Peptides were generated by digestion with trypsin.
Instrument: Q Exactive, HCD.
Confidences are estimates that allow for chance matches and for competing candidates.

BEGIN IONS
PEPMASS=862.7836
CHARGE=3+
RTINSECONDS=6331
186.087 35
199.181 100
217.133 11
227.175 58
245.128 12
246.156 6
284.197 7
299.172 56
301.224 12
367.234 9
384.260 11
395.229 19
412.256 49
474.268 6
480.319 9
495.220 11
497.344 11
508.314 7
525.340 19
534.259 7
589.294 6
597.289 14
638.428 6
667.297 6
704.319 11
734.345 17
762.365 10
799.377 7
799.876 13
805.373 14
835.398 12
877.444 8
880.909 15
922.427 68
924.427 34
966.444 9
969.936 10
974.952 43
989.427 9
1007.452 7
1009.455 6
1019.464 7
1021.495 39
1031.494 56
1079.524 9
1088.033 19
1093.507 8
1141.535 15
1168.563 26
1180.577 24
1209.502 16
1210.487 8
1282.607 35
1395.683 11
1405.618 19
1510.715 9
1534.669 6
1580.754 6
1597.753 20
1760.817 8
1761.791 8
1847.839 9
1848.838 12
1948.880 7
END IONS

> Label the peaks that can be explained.
395.229 y3
597.289 y5
734.345 y6
835.398 y7
922.427 y8
1021.495 y9
1168.563 y10
1282.607 y11
1395.683 y12
1510.715 y13
1597.753 y14
799.377 y14^2
1760.817 y15
880.909 y15^2
1847.839 y16
924.427 y16^2
1948.880 y17
974.952 y17^2
1031.494 y18^2
1088.033 y19^2
1180.577 y21^2
227.175 b2
284.197 b3
412.256 b4
525.340 b5
638.428 b6
966.444 y17-17^2
1079.524 y19-17^2
508.314 b5-17
199.181 a2
384.260 a4
497.344 a5
186.087 internal GQ
299.172 internal IGQ
474.268 internal LNFV
799.876 y14^2+i
1848.838 y16+i

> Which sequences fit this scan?
1) LIGQILTSYSDLNFVSTHSDTFK - probable, 90%

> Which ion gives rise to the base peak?
Ion a2 is the peak at m/z 199.181: the first 2 residues (LI), charge 1+, minus CO.

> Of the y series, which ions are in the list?
y3, y5, y6, y7, y8, y9, y10, y11, y12, y13, y14, y15, y16, y17, y18, y19 and y21.

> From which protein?
Sister chromatid cohesion protein PDS5 (PDS5, Q04264), residues 302 to 324.